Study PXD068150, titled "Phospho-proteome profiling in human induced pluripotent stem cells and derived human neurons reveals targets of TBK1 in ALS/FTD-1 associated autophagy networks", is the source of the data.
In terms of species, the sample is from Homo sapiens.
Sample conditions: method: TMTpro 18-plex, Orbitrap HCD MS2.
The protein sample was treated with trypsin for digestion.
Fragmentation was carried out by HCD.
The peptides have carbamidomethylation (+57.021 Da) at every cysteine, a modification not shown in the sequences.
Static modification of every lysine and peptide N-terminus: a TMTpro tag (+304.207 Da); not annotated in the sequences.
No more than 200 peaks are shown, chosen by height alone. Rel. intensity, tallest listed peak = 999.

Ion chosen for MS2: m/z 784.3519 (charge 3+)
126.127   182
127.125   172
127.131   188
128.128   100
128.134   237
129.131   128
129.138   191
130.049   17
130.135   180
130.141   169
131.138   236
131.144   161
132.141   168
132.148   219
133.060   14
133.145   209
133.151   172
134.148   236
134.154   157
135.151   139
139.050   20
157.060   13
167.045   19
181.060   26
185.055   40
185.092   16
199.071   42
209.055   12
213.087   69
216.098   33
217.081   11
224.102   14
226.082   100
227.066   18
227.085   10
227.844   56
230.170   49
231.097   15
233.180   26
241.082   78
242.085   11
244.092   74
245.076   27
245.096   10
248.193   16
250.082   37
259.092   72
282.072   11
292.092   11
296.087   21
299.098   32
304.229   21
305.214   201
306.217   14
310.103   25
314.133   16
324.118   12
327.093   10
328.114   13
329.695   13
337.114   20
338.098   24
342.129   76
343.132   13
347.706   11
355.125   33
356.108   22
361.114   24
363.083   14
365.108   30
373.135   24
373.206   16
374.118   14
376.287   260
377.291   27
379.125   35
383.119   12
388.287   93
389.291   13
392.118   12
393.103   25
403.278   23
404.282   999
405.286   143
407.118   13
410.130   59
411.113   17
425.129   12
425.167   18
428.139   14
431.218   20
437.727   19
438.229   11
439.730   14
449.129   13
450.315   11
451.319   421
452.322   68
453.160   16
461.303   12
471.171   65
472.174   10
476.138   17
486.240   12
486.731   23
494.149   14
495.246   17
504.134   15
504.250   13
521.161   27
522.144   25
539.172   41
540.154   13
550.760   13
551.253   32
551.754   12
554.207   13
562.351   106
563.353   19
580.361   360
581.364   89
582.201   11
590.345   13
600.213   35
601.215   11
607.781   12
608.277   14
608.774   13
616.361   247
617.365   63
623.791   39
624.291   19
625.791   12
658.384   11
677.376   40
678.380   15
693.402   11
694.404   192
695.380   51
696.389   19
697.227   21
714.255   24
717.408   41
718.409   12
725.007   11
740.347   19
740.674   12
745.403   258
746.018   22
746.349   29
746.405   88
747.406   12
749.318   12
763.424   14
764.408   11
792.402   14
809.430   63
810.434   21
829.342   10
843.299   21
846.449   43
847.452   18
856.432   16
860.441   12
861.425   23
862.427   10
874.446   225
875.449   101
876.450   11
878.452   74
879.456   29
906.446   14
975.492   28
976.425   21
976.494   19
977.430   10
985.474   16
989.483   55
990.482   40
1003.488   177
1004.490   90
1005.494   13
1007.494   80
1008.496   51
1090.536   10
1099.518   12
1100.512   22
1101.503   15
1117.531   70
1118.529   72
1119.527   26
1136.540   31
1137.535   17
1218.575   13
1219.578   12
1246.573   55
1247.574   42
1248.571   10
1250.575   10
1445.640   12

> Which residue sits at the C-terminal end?
Lysine, K.

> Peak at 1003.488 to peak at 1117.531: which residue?
They sit 114.043 apart, and that matches asparagine (N) (residue mass 114.043).

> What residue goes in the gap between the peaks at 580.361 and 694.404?
Subtraction gives 114.043, which matches the residue mass of asparagine (N) (114.043).

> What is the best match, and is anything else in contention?
VPDEEENEES[Phospho]DNEK
Estimated confidence: 0.99

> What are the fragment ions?
451.319 y1, 580.361 y2, 694.404 y3, 347.706 y3^2, 809.430 y4, 976.425 y5, 404.282 b1, 616.361 b3, 745.403 b4, 874.446 b5, 1003.488 b6, 1117.531 b7, 1246.573 b8, 562.351 y2-18, 677.376 y3-17, 792.402 y4-17, 878.452 y5-98, 439.730 y5-98^2, 1007.494 y6-98, 504.250 y6-98^2, 1136.540 y7-98, 1250.575 y8-98, 625.791 y8-98^2, 856.432 b5-18, 985.474 b6-18, 1099.518 b7-18, 1100.512 b7-17, 376.287 a1, 717.408 a4, 846.449 a5, 975.492 a6, 1218.575 a8, 185.092 internal PD-28, 213.087 internal PD, 216.098 internal EN-28, 217.081 internal DE-28, 226.082 internal EN-18, 227.066 internal DE-18, 231.097 internal EE-28, 241.082 internal EE-18, 244.092 internal EN, 245.076 internal DE, 259.092 internal EE, 324.118 internal PDE-18, 342.129 internal PDE, 355.125 internal EEN-18, 356.108 internal DEE-18, 373.135 internal EEN, 374.118 internal DEE, 471.171 internal PDEE, 600.213 internal PDEEE, 714.255 internal PDEEEN, 305.214 tag ion, 126.127 tag reporter, 127.125 tag reporter, 127.131 tag reporter, 128.128 tag reporter, 128.134 tag reporter, 129.131 tag reporter, 129.138 tag reporter, 130.135 tag reporter, 130.141 tag reporter, 131.138 tag reporter, 131.144 tag reporter, 132.141 tag reporter, 132.148 tag reporter, 133.145 tag reporter, 133.151 tag reporter, 134.148 tag reporter, 134.154 tag reporter, 135.151 tag reporter, 227.085 internal EN-18 iso1, 242.085 internal EE-18 iso1, 245.096 internal EN iso1, 306.217 tag ion iso1, 343.132 internal PDE iso1, 377.291 a1 iso1, 405.286 b1 iso1, 452.322 y1 iso1, 472.174 internal PDEE iso1, 563.353 y2-18 iso1, 581.364 y2 iso1, 601.215 internal PDEEE iso1, 617.365 b3 iso1, 678.380 y3-17 iso1, 718.409 a4 iso1, 746.405 b4 iso1, 747.406 b4 iso2, 810.434 y4 iso1, 847.452 a5 iso1, 875.449 b5 iso1, 876.450 b5 iso2, 879.456 y5-98 iso1, 976.494 a6 iso1, 977.430 y5 iso1, 1004.490 b6 iso1, 1005.494 b6 iso2, 1008.496 y6-98 iso1, 1118.529 b7 iso1, 1119.527 b7 iso2, 1137.535 y7-98 iso1, 1219.578 a8 iso1, 1247.574 b8 iso1, 1248.571 b8 iso2

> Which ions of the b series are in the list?
b1, b3, b4, b5, b6, b7 and b8.

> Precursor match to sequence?
Error -0.3 ppm vs. calculated m/z 784.3522.

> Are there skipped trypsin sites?
Zero.

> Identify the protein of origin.
DNA topoisomerase 2-alpha (TOP2A, P11388), residues 1097 to 1110.